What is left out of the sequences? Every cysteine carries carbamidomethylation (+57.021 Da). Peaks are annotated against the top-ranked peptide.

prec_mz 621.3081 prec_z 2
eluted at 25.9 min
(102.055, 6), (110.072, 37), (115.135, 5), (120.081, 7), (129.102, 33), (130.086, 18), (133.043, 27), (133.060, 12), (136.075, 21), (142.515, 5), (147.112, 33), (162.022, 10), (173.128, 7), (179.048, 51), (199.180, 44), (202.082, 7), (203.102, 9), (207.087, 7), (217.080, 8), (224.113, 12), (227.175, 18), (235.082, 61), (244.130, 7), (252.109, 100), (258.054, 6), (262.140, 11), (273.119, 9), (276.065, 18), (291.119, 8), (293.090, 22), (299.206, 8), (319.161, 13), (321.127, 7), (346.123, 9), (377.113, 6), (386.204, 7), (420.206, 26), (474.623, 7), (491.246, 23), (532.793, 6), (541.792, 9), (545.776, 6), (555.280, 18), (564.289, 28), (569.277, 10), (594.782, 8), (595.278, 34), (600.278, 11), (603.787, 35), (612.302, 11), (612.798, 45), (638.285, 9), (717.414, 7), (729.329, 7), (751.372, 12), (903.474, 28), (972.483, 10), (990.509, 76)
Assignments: {"E immonium": 102.06, "H immonium": 110.07, "y1-H2O": 129.10, "y1-NH3": 130.09, "y1": 147.11, "int LL-CO": 199.18, "a2": 224.11, "int LL": 227.18, "b2-NH3": 235.08, "y2-H2O": 244.13, "b2": 252.11, "y2": 262.14, "y3": 319.16, "b3-H2O": 321.13, "y4": 420.21, "y5": 491.25, "y11-H2O^2+": 555.28, "y11^2+": 564.29, "prec-H2O^2+": 612.30, "prec-NH3^2+": 612.80, "b6": 638.29, "y7": 717.41, "b7": 751.37, "y9": 903.47, "y10": 990.51}
Rank 1: NHSGELLATGDK, 99%
Mods: none | Chemical formula: C51H84N16O20 | Calculated mass: 1240.6048 Da | Mass error: -2.5 ppm | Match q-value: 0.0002 | Protein: Serine/threonine-protein phosphatase 2A 55 kDa regulatory subunit B alpha isoform (PPP2R2A, P63151) | Residues: 37-48 | Precursor neutral mass: 1240.602 Da | Termini: one end was not made by the enzyme

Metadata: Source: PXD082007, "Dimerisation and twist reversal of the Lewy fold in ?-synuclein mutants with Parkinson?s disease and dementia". The sample under study is from Homo sapiens. The sample: material: brain; extract: sarkosyl-insoluble fraction; method: label-free LC-MS/MS, Q Exactive Plus. Cleavage enzyme: trypsin. The peptide ions were fragmented by HCD.